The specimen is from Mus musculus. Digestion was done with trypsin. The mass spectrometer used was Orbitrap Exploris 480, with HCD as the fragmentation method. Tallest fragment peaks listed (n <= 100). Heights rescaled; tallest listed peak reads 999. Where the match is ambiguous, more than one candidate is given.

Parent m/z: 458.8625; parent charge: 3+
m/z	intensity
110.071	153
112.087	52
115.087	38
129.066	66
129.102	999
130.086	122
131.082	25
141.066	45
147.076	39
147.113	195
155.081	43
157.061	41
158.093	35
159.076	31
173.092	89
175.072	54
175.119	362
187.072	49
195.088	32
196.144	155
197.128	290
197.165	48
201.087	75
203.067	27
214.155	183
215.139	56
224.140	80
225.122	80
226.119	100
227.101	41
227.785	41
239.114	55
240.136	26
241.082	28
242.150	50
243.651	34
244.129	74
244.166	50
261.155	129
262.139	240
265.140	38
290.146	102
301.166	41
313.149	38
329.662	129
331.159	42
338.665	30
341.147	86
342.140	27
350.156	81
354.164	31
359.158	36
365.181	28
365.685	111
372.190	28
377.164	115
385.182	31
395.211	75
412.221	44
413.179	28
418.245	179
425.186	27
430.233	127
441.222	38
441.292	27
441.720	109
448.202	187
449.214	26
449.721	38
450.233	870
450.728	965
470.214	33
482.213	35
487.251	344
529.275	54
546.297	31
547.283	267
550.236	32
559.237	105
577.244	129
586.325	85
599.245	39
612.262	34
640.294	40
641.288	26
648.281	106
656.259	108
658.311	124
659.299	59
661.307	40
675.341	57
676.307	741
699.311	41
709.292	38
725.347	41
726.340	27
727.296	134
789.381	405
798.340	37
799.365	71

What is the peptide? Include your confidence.
SSTHGEGAAEADDK, firm, 99%

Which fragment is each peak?
immonium H	110.071
y1-H2O	129.102
y1-NH3	130.086
a2	147.076
y1	147.113
b2-H2O	157.061
b2	175.072
y2-H2O	244.129
y2	262.139
y3-H2O	359.158
y3	377.164
a4	385.182
b4	413.179
y4	448.202
y11++	550.236
y5-H2O	559.237
y5	577.244
b6	599.245
y6	648.281
b7	656.259
b8-H2O	709.292
b8	727.296
b9	798.340

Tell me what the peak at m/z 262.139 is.
m/z 262.139 is y2: the last 2 residues (DK), charge 1+.

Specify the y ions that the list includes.
y1, y2, y3, y4, y5, y6 and y11.